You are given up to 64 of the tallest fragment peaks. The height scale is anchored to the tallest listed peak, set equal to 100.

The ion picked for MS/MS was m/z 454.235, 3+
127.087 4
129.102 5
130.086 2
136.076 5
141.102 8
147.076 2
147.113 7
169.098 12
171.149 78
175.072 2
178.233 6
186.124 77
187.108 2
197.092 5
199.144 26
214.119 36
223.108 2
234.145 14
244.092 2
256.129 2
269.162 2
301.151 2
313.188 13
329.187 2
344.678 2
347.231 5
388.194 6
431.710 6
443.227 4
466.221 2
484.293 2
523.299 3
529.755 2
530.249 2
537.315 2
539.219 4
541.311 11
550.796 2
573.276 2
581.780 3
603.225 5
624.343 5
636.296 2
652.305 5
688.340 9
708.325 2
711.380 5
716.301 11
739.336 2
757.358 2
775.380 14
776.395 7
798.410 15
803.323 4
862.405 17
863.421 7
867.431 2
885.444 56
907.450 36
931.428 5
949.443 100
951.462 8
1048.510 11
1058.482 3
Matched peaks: 949.443 = y9+ | 171.149 = a2+ | 186.124 = internal-VN-CO | 885.444 = y9-CH4SO+ | 214.119 = internal-VN | 199.144 = b2+ | 862.405 = y8+ | 798.410 = y8-CH4SO+ | 234.145 = y2+ | 775.380 = y7+ | 313.188 = b3+ | 169.098 = internal-VS-H2O | 1048.510 = y10+ | 541.311 = y5+ | 688.340 = y6+ | 147.113 = y1+ | 431.710 = y8++ | 388.194 = y7++ | 347.231 = y3+ | 931.428 = y9-H2O+ | 129.102 = y1-H2O+ | 711.380 = y7-CH4SO+ | 523.299 = y5-H2O+ | 581.780 = y11++ | 484.293 = y4+ | 187.108 = internal-VS | 757.358 = y7-H2O+ | 147.076 = internal-SS-CO | 175.072 = internal-SS | 130.086 = y1-NH3+ | 301.151 = internal-NVS | 466.221 = y9-H2O++ | 573.276 = y11-NH3++ | 344.678 = y6++
Candidates: {"VVNVSSSM(+15.99)GHLSK": "99%"}
Chemical formula: C56H97N17O20S
Calculated monoisotopic mass: 1359.6816 Da
Explained intensity: 78%
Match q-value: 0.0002
Protein: carbonyl reductase (NADPH) (LOC113497936, A0A7E5VYY2)
Residues: 133-145
Organism: Trichoplusia ni

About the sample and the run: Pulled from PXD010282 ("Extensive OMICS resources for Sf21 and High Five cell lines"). Organisms in this study: Spodoptera frugiperda and Trichoplusia ni. Experimental condition: strain: High Five; material: cells; extract: tryptic peptides, high pH reversed-phase prefractionated; method: MaxQuant Andromeda peak list, HCD FTMS. Digestion protease: trypsin. Where isotope peaks gave a fragment's charge, it was converted to its singly charged m/z.